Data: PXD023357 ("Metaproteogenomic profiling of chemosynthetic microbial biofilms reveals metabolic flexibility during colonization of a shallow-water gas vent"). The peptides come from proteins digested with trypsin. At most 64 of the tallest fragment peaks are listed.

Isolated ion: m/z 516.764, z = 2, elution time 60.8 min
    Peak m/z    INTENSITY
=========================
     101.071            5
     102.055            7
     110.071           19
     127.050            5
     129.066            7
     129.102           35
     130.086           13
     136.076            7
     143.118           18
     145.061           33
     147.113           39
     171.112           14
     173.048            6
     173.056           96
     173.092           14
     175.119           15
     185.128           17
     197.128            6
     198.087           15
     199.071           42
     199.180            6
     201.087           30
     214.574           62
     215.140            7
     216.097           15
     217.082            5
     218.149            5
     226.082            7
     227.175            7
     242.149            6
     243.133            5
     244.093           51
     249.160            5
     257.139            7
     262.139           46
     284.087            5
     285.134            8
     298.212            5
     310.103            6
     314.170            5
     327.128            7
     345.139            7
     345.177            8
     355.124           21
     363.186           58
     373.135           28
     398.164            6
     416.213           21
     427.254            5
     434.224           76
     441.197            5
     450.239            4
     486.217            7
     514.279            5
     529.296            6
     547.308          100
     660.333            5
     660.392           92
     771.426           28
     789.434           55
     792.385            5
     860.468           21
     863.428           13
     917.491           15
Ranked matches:
#1 N(deam)GAEILATDK (99%)
Modified residues: deamidation on N1
Matched intensity: 80%
Bond coverage: 9 of 9
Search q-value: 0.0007
Precursor neutral mass: 1031.513 Da
Order taken from the database: none
Ions assigned:
101.071 GA-28 internal
102.055 imm E
129.066 GA internal
129.102 y1-18
130.086 y1-17
145.061 a2
147.113 y1
173.056 b2
173.092 AT internal
185.128 LA internal
199.071 TD-18 internal
199.180 IL-28 internal
201.087 AE internal
215.140 EI-28 internal
216.097 a3
217.082 TD internal
226.082 b3-18
227.175 IL internal
243.133 EI internal
244.093 b3
262.139 y2
298.212 ILA internal
314.170 AEI internal
345.139 a4
345.177 y3-18
355.124 b4-18
363.186 y3
373.135 b4
416.213 y4-18
427.254 AEIL internal
434.224 y4
486.217 b5
529.296 y5-18
547.308 y5
660.392 y6
771.426 y7-18
789.434 y7
860.468 y8
917.491 y9